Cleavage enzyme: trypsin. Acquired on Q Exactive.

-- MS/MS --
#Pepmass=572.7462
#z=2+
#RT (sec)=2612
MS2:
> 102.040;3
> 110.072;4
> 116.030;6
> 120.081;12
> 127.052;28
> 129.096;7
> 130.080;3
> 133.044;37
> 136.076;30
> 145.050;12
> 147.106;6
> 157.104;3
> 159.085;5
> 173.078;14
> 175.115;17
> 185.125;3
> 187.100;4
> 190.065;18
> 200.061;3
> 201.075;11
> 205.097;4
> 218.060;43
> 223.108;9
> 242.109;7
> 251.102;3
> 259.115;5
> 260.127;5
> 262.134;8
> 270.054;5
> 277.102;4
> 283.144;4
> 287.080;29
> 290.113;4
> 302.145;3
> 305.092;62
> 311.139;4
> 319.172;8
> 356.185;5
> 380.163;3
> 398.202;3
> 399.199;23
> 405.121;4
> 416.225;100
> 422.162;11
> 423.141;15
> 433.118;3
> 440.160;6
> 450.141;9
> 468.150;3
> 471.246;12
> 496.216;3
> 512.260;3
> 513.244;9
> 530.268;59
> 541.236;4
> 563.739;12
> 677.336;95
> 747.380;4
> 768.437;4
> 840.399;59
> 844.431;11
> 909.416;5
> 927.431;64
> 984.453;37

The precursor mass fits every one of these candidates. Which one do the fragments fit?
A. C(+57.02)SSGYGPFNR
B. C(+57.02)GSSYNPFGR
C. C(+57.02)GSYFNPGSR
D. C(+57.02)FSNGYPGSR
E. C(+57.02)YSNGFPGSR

It's C: C(+57.02)GSYFNPGSR. Counting the matched b and y ions gives 1 for A, 5 for B, 10 for C, 3 for D and 3 for E.

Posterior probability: 99%
Assignments:
imm(F): 120.081
a1: 133.044
imm(Y): 136.076
a2: 190.065
b2: 218.060
internal-SY-CO: 223.108
internal-SY: 251.102
internal-YF-CO: 283.144
b3-H2O: 287.080
y3-NH3: 302.145
b3: 305.092
internal-YF: 311.139
y3: 319.172
y4-NH3: 399.199
y4: 416.225
a4: 440.160
b4-H2O: 450.141
b4: 468.150
y5-H2O: 512.260
y5-NH3: 513.244
y5: 530.268
p-H2O++: 563.739
y6: 677.336
y7: 840.399
y8-H2O: 909.416
y8: 927.431
y9: 984.453